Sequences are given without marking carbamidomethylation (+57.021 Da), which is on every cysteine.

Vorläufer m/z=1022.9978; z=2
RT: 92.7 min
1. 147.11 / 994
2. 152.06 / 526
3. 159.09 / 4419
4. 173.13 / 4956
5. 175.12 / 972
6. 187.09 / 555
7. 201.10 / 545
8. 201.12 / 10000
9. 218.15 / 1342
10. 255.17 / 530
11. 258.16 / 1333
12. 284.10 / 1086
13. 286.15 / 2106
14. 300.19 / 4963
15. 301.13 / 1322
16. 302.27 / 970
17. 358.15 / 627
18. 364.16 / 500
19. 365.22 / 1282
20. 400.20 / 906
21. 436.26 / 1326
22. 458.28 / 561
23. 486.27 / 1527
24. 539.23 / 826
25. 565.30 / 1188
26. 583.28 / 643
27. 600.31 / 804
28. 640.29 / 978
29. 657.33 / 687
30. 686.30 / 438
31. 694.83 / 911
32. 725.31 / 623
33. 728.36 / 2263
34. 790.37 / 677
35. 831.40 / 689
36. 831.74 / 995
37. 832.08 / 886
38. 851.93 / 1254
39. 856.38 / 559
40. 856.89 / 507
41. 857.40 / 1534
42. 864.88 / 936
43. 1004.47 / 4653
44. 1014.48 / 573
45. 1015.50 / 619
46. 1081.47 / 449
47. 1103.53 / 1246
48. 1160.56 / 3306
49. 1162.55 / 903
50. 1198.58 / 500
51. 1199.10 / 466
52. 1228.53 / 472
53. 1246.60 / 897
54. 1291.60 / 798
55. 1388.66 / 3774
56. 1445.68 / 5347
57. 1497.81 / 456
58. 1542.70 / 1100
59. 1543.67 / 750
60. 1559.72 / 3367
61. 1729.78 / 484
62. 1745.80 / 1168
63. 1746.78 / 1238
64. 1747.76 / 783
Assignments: 147.11 -> y1+, 218.15 -> y2+, 365.22 -> y3+, 436.26 -> y4+, 565.30 -> y5+, 728.36 -> y6+, 857.40 -> y7+, 1004.47 -> y8+, 1103.53 -> y9+, 1160.56 -> y10+, 1291.60 -> y11+, 1388.66 -> y12+, 694.83 -> y12++, 1445.68 -> y13+, 1559.72 -> y14+, 1745.80 -> y15+, 201.12 -> b2+, 300.19 -> b3+, 486.27 -> b4+, 600.31 -> b5+, 657.33 -> b6+, 1542.70 -> y14-NH3+, 864.88 -> y15-NH3++, 583.28 -> b5-NH3+, 173.13 -> a2+, 458.28 -> a4+, 1014.48 -> prec-NH3++, 258.16 -> internal-VW-CO, 286.15 -> internal-VW, 301.13 -> internal-WN, 358.15 -> internal-WNG, 400.20 -> internal-VWN, 159.09 -> imm W
Putative IDs:
  TVVWNGPMGVFEYEAFAK 99%
Modifications: none
Precursor error: +2.3 ppm
From protein: Phosphoglycerate kinase (Esi_0151_0005, D8LFP9)
Location: 360-377
Measured neutral mass: 2043.981 Da

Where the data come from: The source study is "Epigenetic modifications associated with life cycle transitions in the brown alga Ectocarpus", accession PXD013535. Taxon: Ectocarpus siliculosus. Sample conditions: strain: Ec32; material: histones from isolated nuclei; extract: acid-extracted histones, SDS-PAGE gel band, protease digest. Digested with trypsin. Setup: Q Exactive HF-X, HCD.